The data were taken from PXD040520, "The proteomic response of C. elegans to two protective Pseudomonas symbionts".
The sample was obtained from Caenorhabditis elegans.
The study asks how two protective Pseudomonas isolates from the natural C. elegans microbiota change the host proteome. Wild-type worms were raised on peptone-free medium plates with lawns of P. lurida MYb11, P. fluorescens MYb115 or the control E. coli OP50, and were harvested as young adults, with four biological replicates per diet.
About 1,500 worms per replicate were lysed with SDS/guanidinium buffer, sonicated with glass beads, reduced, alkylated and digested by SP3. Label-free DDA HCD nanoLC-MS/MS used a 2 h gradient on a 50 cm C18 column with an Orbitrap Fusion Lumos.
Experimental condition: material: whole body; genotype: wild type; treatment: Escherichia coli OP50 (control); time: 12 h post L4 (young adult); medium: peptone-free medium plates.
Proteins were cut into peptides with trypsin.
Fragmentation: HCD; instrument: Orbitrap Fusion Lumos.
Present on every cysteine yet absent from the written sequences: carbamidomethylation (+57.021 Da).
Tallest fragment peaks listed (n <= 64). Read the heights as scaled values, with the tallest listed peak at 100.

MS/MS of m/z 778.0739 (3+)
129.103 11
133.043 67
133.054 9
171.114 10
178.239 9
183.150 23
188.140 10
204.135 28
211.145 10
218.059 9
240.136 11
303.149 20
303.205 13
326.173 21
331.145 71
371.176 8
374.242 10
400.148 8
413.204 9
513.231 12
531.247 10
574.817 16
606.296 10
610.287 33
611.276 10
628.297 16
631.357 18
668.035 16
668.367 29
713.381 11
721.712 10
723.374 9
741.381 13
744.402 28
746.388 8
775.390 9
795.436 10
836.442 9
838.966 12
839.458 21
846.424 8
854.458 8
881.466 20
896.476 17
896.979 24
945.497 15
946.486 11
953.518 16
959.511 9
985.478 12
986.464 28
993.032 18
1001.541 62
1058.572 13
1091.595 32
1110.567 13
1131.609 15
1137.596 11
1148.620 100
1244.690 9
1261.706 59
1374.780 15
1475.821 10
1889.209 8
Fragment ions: 204.135 -> y2+ +GK; 303.205 -> y3+ +V; 374.242 -> y4+ +A; 744.402 -> y7+ +NQQ; 881.466 -> y8+ +H; 1091.595 -> y10+ +PL; 1148.620 -> y11+ +G; 574.817 -> y11++; 1261.706 -> y12+ +I; 631.357 -> y12++; 1374.780 -> y13+ +I; 1475.821 -> y14+ +T; 795.436 -> y15++ +N; 838.966 -> y16++ +S; 896.476 -> y17++ +D; 1001.541 -> y19++ +PL; 668.035 -> y19+++; 171.114 -> b2+ +IG; 331.145 -> b3+ +C; 129.103 -> y1-H2O+; 1131.609 -> y11-NH3+; 1244.690 -> y12-NH3+; 993.032 -> y19-NH3++; 303.149 -> a3+; 183.150 -> int. PL-CO; 211.145 -> int. PL; 218.059 -> int. GC; 326.173 -> int. PLD; 371.176 -> int. CPL; 413.204 -> int. PLDS; 628.297 -> int. PLDSNT; 133.043 -> C(cam) immonium; 668.367 -> y19+++ isotope; 896.979 -> y17++ isotope
Candidate: IGCPLDSNTIIGPLHNQQAVGK
Assignment confidence: confident, 99%
Mods: only the fixed ones | Calculated monoisotopic mass: 2331.2005 Da | From protein: Putative aldehyde dehydrogenase family 7 member A1 homolog (alh-9, P46562) | Residues: 351-372